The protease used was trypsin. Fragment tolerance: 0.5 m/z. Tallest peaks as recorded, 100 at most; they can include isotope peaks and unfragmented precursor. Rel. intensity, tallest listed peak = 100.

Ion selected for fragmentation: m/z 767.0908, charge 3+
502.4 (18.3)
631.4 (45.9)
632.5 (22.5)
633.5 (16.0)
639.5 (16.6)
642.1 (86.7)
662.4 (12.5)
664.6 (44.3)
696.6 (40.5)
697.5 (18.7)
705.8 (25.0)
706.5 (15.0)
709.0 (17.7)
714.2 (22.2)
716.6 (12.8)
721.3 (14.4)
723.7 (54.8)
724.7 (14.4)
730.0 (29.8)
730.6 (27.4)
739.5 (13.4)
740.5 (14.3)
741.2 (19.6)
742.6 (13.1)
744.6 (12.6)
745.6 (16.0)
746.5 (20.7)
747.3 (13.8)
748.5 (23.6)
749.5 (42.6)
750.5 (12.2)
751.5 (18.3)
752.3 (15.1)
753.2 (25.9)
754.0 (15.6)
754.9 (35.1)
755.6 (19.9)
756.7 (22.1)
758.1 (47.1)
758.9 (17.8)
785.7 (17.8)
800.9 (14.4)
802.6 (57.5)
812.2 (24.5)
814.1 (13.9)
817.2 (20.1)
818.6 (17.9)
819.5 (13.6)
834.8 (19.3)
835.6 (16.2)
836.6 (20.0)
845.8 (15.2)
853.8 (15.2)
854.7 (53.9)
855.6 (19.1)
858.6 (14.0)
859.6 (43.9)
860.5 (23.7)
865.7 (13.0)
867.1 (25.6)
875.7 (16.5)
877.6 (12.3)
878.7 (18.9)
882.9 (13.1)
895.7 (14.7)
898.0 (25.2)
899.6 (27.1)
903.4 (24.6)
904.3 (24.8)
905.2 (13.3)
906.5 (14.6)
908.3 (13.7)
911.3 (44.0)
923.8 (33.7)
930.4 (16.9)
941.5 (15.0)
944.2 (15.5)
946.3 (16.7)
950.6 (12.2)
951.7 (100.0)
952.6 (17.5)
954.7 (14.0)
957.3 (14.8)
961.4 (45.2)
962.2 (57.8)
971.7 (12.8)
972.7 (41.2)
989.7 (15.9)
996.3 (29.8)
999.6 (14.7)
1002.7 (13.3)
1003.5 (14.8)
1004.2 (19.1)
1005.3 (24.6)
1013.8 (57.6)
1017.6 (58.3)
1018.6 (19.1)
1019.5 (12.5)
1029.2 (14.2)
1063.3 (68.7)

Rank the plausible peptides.
ILQVLESAYPNVLEVEDLVR 99%

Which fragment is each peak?
y4	502.4
y5 +E	631.4
y6 +V	730.6
y7 +E	859.6
y8 +L	972.7
y11++ +PNV	642.1
y12++ +Y	723.7
y14++ +SA	802.6
y15++ +E	867.1
y16++ +L	923.8
b6	696.6
b8 +SA	854.7
b9 +Y	1017.6
b12++ +PNV	664.6
b14++ +LE	785.7
b16++ +VE	899.6
b17++ +D	957.3
b18++ +L	1013.8
b19++ +V	1063.3
y8-H2O	954.7
b8-H2O	836.6
b9-H2O	999.6
y5 iso1	632.5
b6 iso1	697.5
b8 iso1	855.6
y7 iso1	860.5
b9 iso1	1018.6

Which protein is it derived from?
Uncharacterized protein (CGI_10028468, K1S2Y0), residues 219 to 238.

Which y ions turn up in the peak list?
y4, y5, y6, y7, y8, y11, y12, y14, y15 and y16.

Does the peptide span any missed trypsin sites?
The peptide contains none.